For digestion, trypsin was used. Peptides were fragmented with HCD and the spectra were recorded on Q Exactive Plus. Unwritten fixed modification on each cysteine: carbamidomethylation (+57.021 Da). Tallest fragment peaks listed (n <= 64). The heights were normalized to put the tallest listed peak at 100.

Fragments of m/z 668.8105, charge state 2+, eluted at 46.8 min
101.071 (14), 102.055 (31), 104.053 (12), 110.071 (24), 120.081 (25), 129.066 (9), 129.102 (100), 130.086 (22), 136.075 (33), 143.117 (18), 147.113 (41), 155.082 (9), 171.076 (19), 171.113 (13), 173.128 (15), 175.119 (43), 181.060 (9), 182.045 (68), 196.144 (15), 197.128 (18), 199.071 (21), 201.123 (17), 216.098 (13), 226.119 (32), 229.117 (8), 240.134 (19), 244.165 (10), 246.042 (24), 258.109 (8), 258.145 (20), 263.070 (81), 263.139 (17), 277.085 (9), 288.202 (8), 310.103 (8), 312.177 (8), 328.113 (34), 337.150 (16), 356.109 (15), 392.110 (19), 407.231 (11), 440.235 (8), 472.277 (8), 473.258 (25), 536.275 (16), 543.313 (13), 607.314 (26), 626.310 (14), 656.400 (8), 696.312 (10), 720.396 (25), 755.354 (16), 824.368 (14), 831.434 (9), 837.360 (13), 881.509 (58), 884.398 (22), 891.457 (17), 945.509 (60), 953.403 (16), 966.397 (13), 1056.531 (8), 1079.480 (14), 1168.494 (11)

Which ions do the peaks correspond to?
{"immonium Q": 101.071, "immonium E": 102.055, "immonium M": 104.053, "y1-H2O": 129.102, "y1-NH3": 130.086, "y1": 147.113, "b2-CH4SO": 199.071, "b2": 263.070, "b3-CH4SO": 328.113, "b3": 392.110, "y3": 407.231, "y4-CH4SO": 472.277, "y8^2+": 473.258, "y4": 536.275, "y5-CH4SO": 543.313, "y5": 607.314, "y6-CH4SO": 656.400, "y6": 720.396, "y7-NH3": 831.434, "y8-CH4SO": 881.509, "y8": 945.509, "y9-H2O": 1056.531}

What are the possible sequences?
DM[Oxidation]EPQLAEM[Oxidation]IK, almost certain, 99%

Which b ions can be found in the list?
b2 and b3.

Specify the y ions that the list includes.
y1, y3, y4, y5, y6 and y8.